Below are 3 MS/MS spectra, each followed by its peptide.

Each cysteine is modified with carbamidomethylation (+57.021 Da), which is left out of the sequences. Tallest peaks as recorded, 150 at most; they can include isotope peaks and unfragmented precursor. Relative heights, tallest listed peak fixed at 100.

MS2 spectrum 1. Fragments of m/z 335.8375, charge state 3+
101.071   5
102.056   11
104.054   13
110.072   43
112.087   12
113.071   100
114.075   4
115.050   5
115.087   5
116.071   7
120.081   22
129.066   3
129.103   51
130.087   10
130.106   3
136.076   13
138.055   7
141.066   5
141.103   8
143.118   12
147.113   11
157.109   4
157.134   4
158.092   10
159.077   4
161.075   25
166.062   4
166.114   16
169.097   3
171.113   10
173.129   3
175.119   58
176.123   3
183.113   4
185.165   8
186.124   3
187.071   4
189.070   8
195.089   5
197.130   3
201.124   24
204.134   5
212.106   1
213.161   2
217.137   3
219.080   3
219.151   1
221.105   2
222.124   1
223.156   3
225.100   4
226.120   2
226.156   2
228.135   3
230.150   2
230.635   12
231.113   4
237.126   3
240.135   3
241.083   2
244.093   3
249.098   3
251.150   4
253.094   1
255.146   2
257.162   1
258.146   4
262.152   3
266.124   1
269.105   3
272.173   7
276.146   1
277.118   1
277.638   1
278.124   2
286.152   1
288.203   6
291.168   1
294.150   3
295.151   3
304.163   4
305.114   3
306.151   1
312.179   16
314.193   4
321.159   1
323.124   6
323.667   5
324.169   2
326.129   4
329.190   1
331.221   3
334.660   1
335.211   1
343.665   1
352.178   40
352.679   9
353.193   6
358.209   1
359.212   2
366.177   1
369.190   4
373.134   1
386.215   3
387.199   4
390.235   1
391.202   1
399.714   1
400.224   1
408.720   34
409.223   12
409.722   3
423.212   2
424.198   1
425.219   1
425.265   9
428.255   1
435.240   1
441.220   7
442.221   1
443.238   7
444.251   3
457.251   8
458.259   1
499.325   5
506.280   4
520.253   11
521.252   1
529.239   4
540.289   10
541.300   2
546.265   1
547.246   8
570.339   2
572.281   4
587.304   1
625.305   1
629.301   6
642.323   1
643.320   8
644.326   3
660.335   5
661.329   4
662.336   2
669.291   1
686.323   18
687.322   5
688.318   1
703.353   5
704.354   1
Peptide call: GMLGGEERR as its M+1 isotope
Confidence in the match: almost certain
Peak identities: {"102.056": "immonium E", "104.054": "immonium M", "112.087": "immonium R-17", "157.109": "y1-18", "158.092": "y1-17", "161.075": "a2", "166.114": "y2^2", "175.119": "y1", "176.123": "y1 13C", "189.070": "b2", "222.124": "y3-17^2", "228.135": "LGG internal", "230.635": "y3^2", "244.093": "GGE internal", "286.152": "y4-18^2", "314.193": "y2-17", "323.667": "y5^2", "324.169": "y5^2 13C", "331.221": "y2", "343.665": "y6-17^2", "352.178": "y6^2", "352.679": "y6^2 13C", "373.134": "GGEE internal", "399.714": "y7-18^2", "408.720": "y7^2", "409.223": "y7^2 13C", "409.722": "y7^2 13C2", "443.238": "y3-17", "572.281": "y4-17", "629.301": "y5-17", "686.323": "y6-17", "687.322": "y6-17 13C", "703.353": "y6", "704.354": "y6 13C"}

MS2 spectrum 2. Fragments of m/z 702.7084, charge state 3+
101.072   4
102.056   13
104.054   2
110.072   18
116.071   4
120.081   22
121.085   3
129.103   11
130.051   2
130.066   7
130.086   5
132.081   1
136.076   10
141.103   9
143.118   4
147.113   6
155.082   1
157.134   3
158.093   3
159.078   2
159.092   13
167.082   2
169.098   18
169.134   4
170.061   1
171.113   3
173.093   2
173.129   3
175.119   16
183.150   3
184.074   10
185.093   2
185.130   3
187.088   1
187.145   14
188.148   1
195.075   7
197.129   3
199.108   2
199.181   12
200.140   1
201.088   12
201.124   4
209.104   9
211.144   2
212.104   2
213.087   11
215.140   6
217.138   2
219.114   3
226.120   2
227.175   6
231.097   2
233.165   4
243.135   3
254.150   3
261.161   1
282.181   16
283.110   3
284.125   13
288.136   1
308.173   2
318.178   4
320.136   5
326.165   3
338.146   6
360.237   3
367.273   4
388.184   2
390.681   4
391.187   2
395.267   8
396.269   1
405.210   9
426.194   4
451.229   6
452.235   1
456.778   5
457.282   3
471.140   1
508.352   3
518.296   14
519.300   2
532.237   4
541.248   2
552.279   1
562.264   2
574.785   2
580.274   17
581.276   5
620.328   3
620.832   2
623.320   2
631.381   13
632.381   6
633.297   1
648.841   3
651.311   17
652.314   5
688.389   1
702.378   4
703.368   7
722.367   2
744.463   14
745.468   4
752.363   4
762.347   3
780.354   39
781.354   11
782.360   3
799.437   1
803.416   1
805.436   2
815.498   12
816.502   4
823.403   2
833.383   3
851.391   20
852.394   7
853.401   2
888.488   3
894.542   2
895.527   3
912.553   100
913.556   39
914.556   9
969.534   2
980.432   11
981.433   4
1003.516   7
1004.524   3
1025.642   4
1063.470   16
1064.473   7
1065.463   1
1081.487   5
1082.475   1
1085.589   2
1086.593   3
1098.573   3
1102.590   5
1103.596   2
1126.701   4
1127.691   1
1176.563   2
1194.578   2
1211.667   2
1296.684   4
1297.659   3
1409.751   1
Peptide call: HAELEAEAETLPALLLSE[Methyl]R
Confidence in the match: highly likely
Peak identities: {"102.056": "immonium E", "110.072": "immonium H", "141.103": "PA-28 internal", "157.134": "AL-28 internal", "158.093": "y1-17", "169.098": "PA internal", "173.093": "AE-28 internal", "173.129": "LS-28 internal", "175.119": "y1", "183.150": "LP-28 internal", "185.130": "AL internal", "187.145": "TL-28 internal", "188.148": "TL-28 internal 13C", "197.129": "TL-18 internal", "199.181": "LL-28 internal", "201.088": "AE internal", "201.124": "LS internal", "209.104": "b2", "211.144": "LP internal", "213.087": "ET-18 internal", "215.140": "TL internal", "226.120": "b4^2", "227.175": "LL internal", "231.097": "ET internal", "243.135": "EL internal", "282.181": "LPA internal", "318.178": "y2", "320.136": "b3-18", "338.146": "b3", "388.184": "y3-17", "390.681": "b7^2", "395.267": "LPAL internal", "396.269": "LPAL internal 13C", "405.210": "y3", "426.194": "b8^2", "451.229": "b4", "452.235": "b4 13C", "456.778": "y8^2", "457.282": "y8^2 13C", "508.352": "PALLL internal", "518.296": "y4", "519.300": "y4 13C", "532.237": "b10-18^2", "541.248": "b10^2", "552.279": "a5", "562.264": "b5-18", "580.274": "b5", "581.276": "b5 13C", "623.320": "a6", "631.381": "y5", "632.381": "y5 13C", "633.297": "b6-18", "651.311": "b6", "652.314": "b6 13C", "744.463": "y6", "745.468": "y6 13C", "752.363": "a7", "762.347": "b7-18", "780.354": "b7", "781.354": "b7 13C", "782.360": "b7 13C2", "815.498": "y7", "816.502": "y7 13C", "833.383": "b8-18", "851.391": "b8", "852.394": "b8 13C", "853.401": "b8 13C2", "894.542": "y8-18", "895.527": "y8-17", "912.553": "y8", "913.556": "y8 13C", "914.556": "y8 13C2", "980.432": "b9", "981.433": "b9 13C", "1025.642": "y9", "1063.470": "b10-18", "1064.473": "b10-18 13C", "1081.487": "b10", "1126.701": "y10", "1176.563": "b11-18", "1194.578": "b11"}

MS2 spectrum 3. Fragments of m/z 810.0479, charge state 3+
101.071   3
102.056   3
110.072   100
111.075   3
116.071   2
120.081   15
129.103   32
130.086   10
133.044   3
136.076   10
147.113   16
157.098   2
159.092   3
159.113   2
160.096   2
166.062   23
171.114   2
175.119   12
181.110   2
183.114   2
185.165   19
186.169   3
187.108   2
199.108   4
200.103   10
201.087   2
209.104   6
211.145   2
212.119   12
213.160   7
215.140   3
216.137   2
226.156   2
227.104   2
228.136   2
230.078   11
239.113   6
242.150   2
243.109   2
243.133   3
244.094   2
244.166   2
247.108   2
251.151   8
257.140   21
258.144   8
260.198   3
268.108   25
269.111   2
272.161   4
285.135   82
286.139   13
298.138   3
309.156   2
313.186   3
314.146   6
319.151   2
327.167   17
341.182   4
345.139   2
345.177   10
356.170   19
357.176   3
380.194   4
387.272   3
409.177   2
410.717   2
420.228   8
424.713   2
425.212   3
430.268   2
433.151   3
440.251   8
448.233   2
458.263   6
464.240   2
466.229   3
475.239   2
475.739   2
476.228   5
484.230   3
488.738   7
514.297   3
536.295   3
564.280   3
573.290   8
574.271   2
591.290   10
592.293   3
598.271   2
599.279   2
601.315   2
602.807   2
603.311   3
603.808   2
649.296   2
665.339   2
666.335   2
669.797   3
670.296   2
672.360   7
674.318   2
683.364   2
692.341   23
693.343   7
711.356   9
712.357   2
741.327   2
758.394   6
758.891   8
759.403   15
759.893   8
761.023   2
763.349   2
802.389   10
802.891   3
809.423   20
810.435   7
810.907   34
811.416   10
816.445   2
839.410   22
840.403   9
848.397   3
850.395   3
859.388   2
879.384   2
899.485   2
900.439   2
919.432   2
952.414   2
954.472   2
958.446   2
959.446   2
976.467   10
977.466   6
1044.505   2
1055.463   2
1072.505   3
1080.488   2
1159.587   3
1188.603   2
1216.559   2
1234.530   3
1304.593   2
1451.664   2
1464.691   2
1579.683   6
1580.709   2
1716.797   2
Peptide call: FHAQNLHTMEELHFTGNCLK as its M+1 isotope
Confidence in the match: almost certain
Peak identities: {"101.071": "immonium Q", "102.056": "immonium E", "110.072": "immonium H", "111.075": "immonium H 13C", "120.081": "immonium F", "129.103": "y1-18", "130.086": "y1-17", "133.044": "immonium C(cam)", "147.113": "y1", "181.110": "HA-28 internal", "200.103": "AQ internal", "209.104": "HA internal", "215.140": "EL-28 internal", "228.136": "NL internal", "239.113": "HT internal", "243.109": "QN internal", "243.133": "EL internal", "251.151": "LH internal", "257.140": "a2", "258.144": "a2 13C", "260.198": "y2", "285.135": "b2", "286.139": "b2 13C", "314.146": "AQN internal", "356.170": "b3", "357.176": "b3 13C", "380.194": "ELH internal", "420.228": "y3", "424.713": "b7^2", "425.212": "b7^2 13C", "433.151": "TGNC internal", "475.239": "b8^2", "475.739": "b8^2 13C", "484.230": "b4", "488.738": "y8^2", "574.271": "y5-17", "591.290": "y5", "592.293": "y5 13C", "598.271": "b5", "599.279": "b5 13C", "669.797": "b11^2", "670.296": "b11^2 13C", "674.318": "y11^2", "683.364": "a6", "692.341": "y6", "693.343": "y6 13C", "711.356": "b6", "712.357": "b6 13C", "839.410": "y7", "850.395": "y14-17^2", "859.388": "b14-18^2", "958.446": "y8-18", "959.446": "y8-18 13C", "976.467": "y8", "977.466": "y8 13C", "1080.488": "b9", "1451.664": "b12", "1716.797": "y14"}

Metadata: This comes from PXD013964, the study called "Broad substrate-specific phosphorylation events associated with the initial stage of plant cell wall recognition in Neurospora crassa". This sample is of Neurospora crassa origin. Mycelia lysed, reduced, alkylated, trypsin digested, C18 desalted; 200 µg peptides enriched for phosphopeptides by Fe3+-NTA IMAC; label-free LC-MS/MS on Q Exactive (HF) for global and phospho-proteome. Sample details: strain: FGSC 2489; genotype: wild type; medium: Vogel's salts, pre-grown on 2% sucrose; treatment: D-galacturonic acid + L-rhamnose; dose: 1 mM each; time: 2 minute. Proteolytic enzyme: trypsin.